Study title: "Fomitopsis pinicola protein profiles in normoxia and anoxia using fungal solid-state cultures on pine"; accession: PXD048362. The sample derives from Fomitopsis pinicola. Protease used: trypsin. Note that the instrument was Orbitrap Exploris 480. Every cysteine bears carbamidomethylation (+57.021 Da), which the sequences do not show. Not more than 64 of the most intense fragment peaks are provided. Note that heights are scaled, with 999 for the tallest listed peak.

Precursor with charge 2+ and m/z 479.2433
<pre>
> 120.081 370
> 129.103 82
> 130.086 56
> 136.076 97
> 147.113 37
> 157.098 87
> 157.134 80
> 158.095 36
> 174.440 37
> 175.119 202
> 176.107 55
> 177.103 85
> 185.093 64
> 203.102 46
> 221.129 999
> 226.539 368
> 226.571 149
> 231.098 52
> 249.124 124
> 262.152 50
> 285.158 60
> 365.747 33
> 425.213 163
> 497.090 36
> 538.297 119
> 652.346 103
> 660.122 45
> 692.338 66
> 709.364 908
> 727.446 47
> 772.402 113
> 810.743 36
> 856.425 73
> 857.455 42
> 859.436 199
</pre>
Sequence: TFGNIYSR [0.99]
Monoisotopic mass: 956.4716 Da | Precursor mass error: +0.5 ppm | Explained intensity: 66% | Bond coverage: 7 of 7 | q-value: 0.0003 | Order taken from the database: none
Fragment annotation:
120.081  imm(F)
136.076  imm(Y)
158.095  y1-NH3
175.119  y1
221.129  a2
249.124  b2
262.152  y2
285.158  internal GNI
425.213  y3
538.297  y4
652.346  y5
692.338  y6-NH3
709.364  y6
856.425  y7